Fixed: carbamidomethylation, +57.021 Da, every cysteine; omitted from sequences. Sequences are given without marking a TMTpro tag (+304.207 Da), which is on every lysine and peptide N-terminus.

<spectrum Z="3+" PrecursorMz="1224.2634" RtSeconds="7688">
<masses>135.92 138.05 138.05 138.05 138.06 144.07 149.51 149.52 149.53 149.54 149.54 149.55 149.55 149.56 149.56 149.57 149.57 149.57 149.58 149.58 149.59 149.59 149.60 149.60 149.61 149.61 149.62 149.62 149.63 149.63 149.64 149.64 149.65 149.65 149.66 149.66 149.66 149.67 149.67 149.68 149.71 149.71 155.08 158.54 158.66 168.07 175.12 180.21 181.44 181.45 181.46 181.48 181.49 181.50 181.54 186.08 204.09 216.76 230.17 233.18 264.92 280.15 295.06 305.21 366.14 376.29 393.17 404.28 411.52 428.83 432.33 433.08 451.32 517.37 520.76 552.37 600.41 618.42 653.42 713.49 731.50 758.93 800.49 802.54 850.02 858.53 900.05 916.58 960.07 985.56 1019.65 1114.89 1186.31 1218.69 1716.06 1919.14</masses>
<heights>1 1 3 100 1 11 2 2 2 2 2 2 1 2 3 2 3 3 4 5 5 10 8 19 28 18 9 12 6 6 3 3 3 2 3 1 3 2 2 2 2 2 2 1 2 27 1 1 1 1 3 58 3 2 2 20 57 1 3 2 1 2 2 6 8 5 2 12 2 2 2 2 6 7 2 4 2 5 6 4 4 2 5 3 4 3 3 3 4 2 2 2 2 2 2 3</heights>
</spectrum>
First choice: VLTLANFTTK carrying about 1955 Da of N-glycan of unsettled composition
Estimated confidence: 90%
Neutral mass: 3669.768 Da
Fragment annotation:
451.32,y1
552.37,y2
653.42,y3
800.49,y4
985.56,y6
404.28,b1
517.37,b2
618.42,b3
731.50,b4
802.54,b5
916.58,b6
600.41,b3-H2O
713.49,b4-H2O
376.29,a1
138.05,oxonium HexNAc fragment
144.07,oxonium HexNAc fragment
168.07,oxonium HexNAc-2H2O
186.08,oxonium HexNAc-H2O
204.09,oxonium HexNAc
366.14,oxonium HexHexNAc
858.53,Y0^2
960.07,Y1^2
1716.06,Y0
1919.14,Y1
305.21,tag ion

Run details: Species listed for the study: Homo sapiens and Mus musculus. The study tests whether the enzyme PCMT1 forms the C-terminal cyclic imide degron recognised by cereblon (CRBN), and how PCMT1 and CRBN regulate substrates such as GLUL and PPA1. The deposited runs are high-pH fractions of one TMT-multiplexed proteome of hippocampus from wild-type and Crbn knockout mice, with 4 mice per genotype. The protein sample was treated with trypsin for digestion. The mass spectrometer used was Orbitrap Eclipse, with HCD as the fragmentation method.